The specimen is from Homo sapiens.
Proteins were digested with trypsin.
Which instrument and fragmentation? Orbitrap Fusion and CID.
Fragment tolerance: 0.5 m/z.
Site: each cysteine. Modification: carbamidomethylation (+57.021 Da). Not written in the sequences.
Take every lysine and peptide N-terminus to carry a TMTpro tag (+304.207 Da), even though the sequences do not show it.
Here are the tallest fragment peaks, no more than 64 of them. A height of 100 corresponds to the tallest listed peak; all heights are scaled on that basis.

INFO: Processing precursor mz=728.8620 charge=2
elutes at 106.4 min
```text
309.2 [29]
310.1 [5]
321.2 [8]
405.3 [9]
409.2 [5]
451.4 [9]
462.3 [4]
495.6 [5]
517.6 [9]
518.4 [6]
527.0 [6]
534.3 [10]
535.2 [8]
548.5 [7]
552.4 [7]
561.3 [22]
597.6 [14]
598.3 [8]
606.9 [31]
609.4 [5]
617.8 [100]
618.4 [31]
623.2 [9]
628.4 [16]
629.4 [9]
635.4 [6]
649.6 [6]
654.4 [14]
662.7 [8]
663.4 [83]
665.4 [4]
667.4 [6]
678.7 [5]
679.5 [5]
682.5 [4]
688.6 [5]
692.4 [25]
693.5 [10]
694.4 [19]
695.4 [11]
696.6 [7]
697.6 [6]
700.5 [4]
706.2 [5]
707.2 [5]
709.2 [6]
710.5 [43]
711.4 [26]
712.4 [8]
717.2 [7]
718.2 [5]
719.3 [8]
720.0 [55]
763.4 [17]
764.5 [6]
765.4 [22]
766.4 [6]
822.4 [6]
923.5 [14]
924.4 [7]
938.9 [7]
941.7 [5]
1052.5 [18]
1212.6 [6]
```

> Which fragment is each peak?
405.3 → y3
635.4 → y5
692.4 → y6
763.4 → y7
552.4 → b2
623.2 → b3
694.4 → b4
765.4 → b5
822.4 → b6
923.5 → b7
1052.5 → b8
1212.6 → b9
534.3 → b2-H2O or y4
720.0 → p-H2O++
693.5 → y6 iso1
764.5 → y7 iso1
766.4 → b5 iso1
924.4 → b7 iso1

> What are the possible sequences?
1) SCAAAGTECLI 99%